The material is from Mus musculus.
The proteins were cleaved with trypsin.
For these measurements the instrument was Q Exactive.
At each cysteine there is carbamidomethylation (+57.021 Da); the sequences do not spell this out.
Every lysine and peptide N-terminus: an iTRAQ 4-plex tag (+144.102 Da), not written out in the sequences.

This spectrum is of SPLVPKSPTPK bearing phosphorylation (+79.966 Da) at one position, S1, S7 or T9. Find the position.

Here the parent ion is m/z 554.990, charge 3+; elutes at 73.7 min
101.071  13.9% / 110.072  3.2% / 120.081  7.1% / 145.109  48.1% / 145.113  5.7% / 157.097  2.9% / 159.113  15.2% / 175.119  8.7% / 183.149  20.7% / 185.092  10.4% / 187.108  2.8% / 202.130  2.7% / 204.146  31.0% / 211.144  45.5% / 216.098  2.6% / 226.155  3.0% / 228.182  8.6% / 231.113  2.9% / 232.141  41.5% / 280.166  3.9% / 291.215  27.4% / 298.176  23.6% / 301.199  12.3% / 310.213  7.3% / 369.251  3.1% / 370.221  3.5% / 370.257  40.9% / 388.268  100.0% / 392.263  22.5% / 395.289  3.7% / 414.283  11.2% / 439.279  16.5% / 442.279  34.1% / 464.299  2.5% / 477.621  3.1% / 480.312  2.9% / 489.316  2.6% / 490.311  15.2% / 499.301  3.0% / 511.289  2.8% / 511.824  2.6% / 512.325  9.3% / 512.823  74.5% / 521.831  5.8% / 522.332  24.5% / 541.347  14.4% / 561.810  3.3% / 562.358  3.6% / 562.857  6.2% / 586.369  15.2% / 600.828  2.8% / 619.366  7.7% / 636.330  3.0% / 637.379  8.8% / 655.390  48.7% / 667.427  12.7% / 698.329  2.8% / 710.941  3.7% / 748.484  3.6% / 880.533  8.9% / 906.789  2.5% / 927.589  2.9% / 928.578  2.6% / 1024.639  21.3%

The ions y_3 at 489.316 and y_4 at 586.369 fit S7 and not T9. S7 accounts for b_1 at 232.141, b_3 at 442.279 and b_4 at 541.347, which S1 cannot do. The modification is located at S7, i.e. SPLVPKS(+79.97)PTPK.

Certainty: 0.99
Fragment assignments: y_2 388.27, y_7-H3PO4++ 512.82, y_5-H3PO4 655.39, intact tag 145.11, int PL 211.14, b_1 232.14, y_2-H2O 370.26, b_3 442.28, a_1 204.15, y_1 291.22, prec-H3PO4+++ 522.33, y_7-H3PO4 1024.64, int PL-CO 183.15, b_7-H3PO4++ 490.31, y_4 586.37, b_4 541.35, y_10-H3PO4++ 667.43, a_2 301.20, a_3 414.28, int PLV 310.21, y_8-H3PO4++ 562.36, y_7++ 561.81, y_6-H3PO4 927.59, y_3 489.32, y_6-H3PO4++ 464.30